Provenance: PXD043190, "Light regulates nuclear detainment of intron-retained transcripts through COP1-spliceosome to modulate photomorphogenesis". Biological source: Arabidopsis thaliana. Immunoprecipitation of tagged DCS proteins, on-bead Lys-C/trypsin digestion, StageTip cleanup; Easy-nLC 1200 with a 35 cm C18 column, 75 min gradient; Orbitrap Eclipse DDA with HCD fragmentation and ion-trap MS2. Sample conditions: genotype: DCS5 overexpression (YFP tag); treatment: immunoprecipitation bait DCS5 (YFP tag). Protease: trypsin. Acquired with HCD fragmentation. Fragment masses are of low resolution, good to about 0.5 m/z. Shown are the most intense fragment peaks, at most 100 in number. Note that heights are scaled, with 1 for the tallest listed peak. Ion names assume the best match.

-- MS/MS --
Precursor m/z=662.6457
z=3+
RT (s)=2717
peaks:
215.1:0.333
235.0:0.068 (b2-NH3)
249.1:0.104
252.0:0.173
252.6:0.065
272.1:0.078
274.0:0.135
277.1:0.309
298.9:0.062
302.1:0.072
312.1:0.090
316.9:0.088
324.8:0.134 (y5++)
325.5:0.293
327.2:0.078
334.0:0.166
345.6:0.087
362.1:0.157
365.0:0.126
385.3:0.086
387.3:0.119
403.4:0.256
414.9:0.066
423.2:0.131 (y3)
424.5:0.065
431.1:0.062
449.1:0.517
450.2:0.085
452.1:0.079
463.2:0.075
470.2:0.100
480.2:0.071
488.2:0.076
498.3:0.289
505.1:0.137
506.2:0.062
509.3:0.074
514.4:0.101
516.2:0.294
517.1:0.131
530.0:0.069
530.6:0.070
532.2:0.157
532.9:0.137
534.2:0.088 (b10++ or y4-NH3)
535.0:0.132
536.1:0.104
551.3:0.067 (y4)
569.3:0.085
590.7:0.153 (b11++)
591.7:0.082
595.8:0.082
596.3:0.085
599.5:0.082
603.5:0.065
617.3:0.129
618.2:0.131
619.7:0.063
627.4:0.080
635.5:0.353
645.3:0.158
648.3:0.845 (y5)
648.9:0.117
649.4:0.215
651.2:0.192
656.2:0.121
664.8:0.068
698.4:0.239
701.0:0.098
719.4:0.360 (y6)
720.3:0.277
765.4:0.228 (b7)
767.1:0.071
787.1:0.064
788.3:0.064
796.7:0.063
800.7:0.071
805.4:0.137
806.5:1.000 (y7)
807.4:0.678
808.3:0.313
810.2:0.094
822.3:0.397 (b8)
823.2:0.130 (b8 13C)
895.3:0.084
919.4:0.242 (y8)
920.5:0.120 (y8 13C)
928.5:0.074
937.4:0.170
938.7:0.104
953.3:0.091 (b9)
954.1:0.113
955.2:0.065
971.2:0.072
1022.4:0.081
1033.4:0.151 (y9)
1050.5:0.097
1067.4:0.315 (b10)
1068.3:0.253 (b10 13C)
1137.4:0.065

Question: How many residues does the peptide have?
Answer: 18 amino acid residues.

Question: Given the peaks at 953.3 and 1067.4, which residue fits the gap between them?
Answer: Peak-to-peak difference 114.1; matches asparagine (N), residue mass 114.0.

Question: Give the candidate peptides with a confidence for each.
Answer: NHLGNNDGMNLSAPQTFR (0.99)

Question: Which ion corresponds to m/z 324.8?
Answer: Identity of m/z 324.8: y5++ - the last 5 residues (PQTFR), charge 2+.